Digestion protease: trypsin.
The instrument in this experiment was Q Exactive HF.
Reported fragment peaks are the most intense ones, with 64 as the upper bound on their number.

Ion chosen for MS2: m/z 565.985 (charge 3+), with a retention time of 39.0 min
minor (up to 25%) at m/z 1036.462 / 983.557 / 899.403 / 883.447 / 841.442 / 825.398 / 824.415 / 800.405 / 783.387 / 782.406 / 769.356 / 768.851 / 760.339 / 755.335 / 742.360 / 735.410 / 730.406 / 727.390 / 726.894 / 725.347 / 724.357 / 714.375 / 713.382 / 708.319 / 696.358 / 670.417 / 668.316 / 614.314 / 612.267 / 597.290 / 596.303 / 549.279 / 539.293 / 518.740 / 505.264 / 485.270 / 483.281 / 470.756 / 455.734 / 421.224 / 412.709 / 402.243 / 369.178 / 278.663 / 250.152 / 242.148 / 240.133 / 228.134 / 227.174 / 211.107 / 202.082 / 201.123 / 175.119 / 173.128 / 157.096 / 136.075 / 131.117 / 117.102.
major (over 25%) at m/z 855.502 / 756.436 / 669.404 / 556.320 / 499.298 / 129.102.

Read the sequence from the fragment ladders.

The precursor m/z of 565.985 at charge 3+ translates to a neutral mass of 1694.933 Da.

y series read C-terminus first; origin at water plus a proton (19.018):
y1 175.119: +156.101 = R
y3 402.243: +227.124 = a gap (could be A + R, or L/I + N, or Q + V, in either order)
y4 499.298: +97.055 = P
y5 556.320: +57.022 = G
y6 669.404: +113.084 = L/I
y7 756.436: +87.032 = S
y8 855.502: +99.066 = V
y9 983.557: +128.055 = Q
Final y -> MH+: 712.38 = an unresolved gap

Series: b; read from: N-terminus; start: a proton (1.007):
b2 228.134: +227.127 = a gap (could be A + R, or L/I + N, or Q + V, in either order)
b4 485.270: +257.136 = a gap (could be A + W, or E + K, or R + T, in either order)
b5 614.314: +129.044 = E
b6 713.382: +99.068 = V
b7 841.442: +128.060 = Q

Partial sequence: [227.127 Da][257.136 Da]EVQVSLGP[227.124 Da]R. L = Leu or Ile.

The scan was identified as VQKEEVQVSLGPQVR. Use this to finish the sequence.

- VQ: calculated 227.127, observed 227.127
- KE: calculated 257.138, observed 257.136
- QV: calculated 227.127, observed 227.124
The whole peptide comes to 1694.932 Da, against 1694.933 measured.

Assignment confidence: 0.99
Ion assignments:
* 173.128 = SL-CO internal
* 175.119 = y1
* 201.123 = SL internal
* 211.107 = b2-NH3
* 228.134 = b2
* 250.152 = y4^2
* 278.663 = y5^2
* 402.243 = y3
* 412.709 = b7-NH3^2
* 421.224 = b7^2
* 470.756 = b8^2
* 483.281 = y9-H2O^2
* 485.270 = b4
* 499.298 = y4
* 505.264 = b9-H2O^2
* 539.293 = y5-NH3
* 556.320 = y5
* 596.303 = b5-H2O
* 597.290 = b5-NH3
* 614.314 = b5
* 669.404 = y6
* 696.358 = b6-NH3
* 713.382 = b6
* 756.436 = y7
* 824.415 = b7-NH3
* 841.442 = b7
* 855.502 = y8
* 983.557 = y9